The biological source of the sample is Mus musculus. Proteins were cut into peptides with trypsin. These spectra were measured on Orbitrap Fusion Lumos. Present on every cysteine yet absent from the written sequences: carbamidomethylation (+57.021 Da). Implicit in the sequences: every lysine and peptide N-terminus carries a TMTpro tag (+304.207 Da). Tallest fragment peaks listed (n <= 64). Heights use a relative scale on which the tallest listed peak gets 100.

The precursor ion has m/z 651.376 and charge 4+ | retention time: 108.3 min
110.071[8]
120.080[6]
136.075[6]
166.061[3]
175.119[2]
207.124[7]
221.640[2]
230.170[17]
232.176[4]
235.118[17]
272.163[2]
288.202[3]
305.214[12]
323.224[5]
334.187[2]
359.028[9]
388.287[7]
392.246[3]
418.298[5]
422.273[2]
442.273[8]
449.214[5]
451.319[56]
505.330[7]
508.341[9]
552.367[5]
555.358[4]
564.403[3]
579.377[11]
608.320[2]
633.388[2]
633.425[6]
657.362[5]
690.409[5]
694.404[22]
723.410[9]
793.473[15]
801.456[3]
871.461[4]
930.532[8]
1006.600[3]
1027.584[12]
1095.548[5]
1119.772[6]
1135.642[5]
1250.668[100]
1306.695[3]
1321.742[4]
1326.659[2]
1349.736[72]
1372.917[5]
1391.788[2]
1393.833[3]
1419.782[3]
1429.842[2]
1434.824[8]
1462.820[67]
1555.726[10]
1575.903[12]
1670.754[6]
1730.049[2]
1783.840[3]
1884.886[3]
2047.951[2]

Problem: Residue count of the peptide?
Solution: Its length is 18 residues.

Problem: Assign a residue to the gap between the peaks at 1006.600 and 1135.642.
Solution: Gap: 129.042 | Match: glutamate (E) | Residue mass: 129.043

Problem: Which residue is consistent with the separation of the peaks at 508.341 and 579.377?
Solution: For a gap of 71.036, the match is alanine (A), with residue mass 71.037.

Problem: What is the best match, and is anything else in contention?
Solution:
  RFDLGLEDVLIPHVDAGK - firm, 99%

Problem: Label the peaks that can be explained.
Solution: 1250.668 [b8], 1349.736 [b9], 1462.820 [b10], 451.319 [y1], 694.404 [y4], 235.118 [internal PH], 793.473 [y5], 305.214 [whole tag], 1575.903 [b11], 1027.584 [y7], 579.377 [y3], 723.410 [b3], 508.341 [y2], 110.071 [Imm-H], 930.532 [y6], 1434.824 [a10], 207.124 [internal PH-CO], 120.080 [Imm-F], 1135.642 [b7], 449.214 [internal PHVD], 1321.742 [a9], 1006.600 [b6], 334.187 [internal PHV]